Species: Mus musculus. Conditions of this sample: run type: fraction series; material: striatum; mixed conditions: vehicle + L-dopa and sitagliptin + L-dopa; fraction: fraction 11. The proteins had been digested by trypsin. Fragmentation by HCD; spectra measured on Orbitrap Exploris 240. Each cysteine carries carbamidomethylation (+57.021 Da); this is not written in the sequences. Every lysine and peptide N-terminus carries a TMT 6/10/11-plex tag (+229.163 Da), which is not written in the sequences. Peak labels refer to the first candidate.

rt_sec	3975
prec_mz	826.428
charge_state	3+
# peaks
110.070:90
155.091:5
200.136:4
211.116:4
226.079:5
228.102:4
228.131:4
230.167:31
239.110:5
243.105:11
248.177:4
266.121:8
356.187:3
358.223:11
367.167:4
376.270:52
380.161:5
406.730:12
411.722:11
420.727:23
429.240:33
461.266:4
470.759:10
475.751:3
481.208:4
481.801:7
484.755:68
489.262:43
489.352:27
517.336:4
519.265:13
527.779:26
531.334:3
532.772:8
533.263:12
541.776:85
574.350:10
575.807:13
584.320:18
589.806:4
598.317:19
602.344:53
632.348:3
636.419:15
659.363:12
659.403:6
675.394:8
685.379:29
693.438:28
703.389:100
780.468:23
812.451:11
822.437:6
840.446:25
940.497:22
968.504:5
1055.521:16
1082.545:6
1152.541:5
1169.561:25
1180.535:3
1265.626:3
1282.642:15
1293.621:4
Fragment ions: immonium H at 110.070, NI-CO internal at 200.136, TH-CO internal at 211.116, NI internal at 228.131, tag ion at 230.167, TH internal at 239.110, QN internal at 243.105, HQ internal at 266.121, QNI internal at 356.187, b2 at 358.223, THQ internal at 367.167, y1 at 376.270, HQN internal at 380.161, b6-H2O^2 at 411.722, b6^2 at 420.727, a3 at 461.266, b7-H2O^2 at 475.751, THQN internal at 481.208, b7^2 at 484.755, b3 at 489.262, y2 at 489.352, y7-H2O^2 at 519.265, b8-H2O^2 at 532.772, b8-NH3^2 at 533.263, b8^2 at 541.776, a4 at 574.350, b9-NH3^2 at 589.806, b9^2 at 598.317, b4 at 602.344, y3 at 636.419, a5 at 675.394, b5-H2O at 685.379, y4 at 693.438, b5 at 703.389, y5 at 780.468, a6 at 812.451, b6-H2O at 822.437, b6 at 840.446, y6 at 940.497, b7 at 968.504, y7 at 1055.521, b8 at 1082.545, y8-NH3 at 1152.541, y8 at 1169.561, y9-NH3 at 1265.626, y9 at 1282.642
Peptide call: GAMITHQNIINDCSGFIK, probability 99%
Molecular formula: C102[13C]8H179N27[15N]2O31S2
Theoretical neutral mass: 2476.2972 Da
Backbone bonds with an ion: 16 of 17
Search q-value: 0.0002
Organism: Mus musculus
Residues whose order the peaks leave open: G1-A2